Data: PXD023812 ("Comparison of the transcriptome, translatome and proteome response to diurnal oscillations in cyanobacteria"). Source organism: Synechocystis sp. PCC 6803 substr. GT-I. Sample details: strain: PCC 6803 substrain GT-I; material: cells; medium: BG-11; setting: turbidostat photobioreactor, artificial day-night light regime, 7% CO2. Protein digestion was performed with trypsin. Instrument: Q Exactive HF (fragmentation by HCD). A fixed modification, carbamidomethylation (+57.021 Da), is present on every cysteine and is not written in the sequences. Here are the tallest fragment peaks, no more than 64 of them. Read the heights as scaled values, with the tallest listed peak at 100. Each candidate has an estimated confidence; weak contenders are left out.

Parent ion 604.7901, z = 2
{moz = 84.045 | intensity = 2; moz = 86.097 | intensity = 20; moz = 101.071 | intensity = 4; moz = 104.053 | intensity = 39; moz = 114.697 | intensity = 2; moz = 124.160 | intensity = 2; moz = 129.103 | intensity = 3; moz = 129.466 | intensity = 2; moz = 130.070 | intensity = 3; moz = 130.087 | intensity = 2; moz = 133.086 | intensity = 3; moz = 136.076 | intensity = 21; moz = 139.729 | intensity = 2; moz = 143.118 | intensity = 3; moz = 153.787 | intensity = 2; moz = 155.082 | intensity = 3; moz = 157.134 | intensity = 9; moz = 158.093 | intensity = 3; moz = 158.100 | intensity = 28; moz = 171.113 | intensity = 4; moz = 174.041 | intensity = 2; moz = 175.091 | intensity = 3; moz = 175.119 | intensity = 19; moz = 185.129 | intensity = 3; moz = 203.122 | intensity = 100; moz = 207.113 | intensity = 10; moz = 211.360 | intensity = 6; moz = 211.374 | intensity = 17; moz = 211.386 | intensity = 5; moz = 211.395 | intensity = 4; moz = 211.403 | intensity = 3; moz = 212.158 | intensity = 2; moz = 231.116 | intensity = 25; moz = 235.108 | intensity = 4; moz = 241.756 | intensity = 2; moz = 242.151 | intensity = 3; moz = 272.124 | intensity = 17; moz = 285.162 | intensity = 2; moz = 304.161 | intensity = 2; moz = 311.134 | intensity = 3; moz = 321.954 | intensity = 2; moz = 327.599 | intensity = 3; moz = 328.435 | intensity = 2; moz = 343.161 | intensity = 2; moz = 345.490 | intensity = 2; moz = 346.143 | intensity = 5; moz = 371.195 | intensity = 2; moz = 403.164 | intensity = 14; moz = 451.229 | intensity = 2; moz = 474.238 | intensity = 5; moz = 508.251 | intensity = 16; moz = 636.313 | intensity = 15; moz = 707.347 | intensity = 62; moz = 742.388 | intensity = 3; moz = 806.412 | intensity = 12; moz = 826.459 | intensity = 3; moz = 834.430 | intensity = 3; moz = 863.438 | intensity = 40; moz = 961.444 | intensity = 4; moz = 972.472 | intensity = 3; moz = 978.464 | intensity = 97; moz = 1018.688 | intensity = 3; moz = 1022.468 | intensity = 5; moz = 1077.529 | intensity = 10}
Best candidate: MVDGVAQGFER
Assignment confidence: confident
Modifications: none
Theoretical neutral mass: 1207.5656 Da
Error: +0.1 ppm
Specificity: one end was not made by the enzyme
Labelled peaks:
84.045: immonium E-18
101.071: immonium Q
104.053: immonium M
143.118: internal VA-28
158.093: y_1-17
171.113: internal VA
175.119: y_1
203.122: a_2
231.116: b_2
272.124: internal VDG
304.161: y_2
343.161: internal DGVA
346.143: b_3
371.195: internal VDGV
403.164: b_4
451.229: y_3
508.251: y_4
636.313: y_5
707.347: y_6
806.412: y_7
863.438: y_8
961.444: y_9-17
978.464: y_9
1077.529: y_10